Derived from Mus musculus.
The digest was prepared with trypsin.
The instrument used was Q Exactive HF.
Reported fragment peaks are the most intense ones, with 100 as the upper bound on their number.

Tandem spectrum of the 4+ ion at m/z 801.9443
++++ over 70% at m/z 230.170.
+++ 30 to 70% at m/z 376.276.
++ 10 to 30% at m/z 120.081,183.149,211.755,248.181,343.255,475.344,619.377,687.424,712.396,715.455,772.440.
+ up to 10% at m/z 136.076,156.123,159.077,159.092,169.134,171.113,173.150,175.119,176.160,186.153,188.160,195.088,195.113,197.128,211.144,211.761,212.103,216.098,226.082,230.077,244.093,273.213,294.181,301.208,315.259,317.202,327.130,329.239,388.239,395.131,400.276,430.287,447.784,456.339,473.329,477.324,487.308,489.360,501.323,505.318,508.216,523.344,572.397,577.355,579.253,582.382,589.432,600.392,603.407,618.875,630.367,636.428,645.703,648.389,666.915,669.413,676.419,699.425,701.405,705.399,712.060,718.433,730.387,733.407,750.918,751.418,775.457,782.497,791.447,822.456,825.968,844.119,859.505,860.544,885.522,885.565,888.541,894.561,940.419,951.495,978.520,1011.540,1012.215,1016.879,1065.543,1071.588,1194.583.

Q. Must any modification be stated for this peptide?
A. Yes, a TMT 6/10/11-plex tag on the N-terminus, a TMT 6/10/11-plex tag on K19 and a TMT 6/10/11-plex tag on K24.

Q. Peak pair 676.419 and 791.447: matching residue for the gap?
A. gap=115.028; residue=aspartate (D); residue mass=115.027

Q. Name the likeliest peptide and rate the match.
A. [TMT6plex]-ASLEAAIADAEQRGEMAIK[TMT6plex]DAQTK[TMT6plex]
Estimated probability: 99%

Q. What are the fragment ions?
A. 230.170 is cleaved tag | 376.276 is y1 | 772.440 is b6 | 676.419 is y4 | 630.367 is b4 | 477.324 is y2 | 301.208 is b1 | 701.405 is b5 | 501.323 is b3 | 388.239 is b2 | 273.213 is a1 | 1071.588 is b9 | 791.447 is y5 | 473.329 is a3 | 712.060 is y15^3+ | 885.522 is b7 | 666.915 is y8^2+

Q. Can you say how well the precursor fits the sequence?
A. m/z (calc) = 801.9430; error = +1.6 ppm.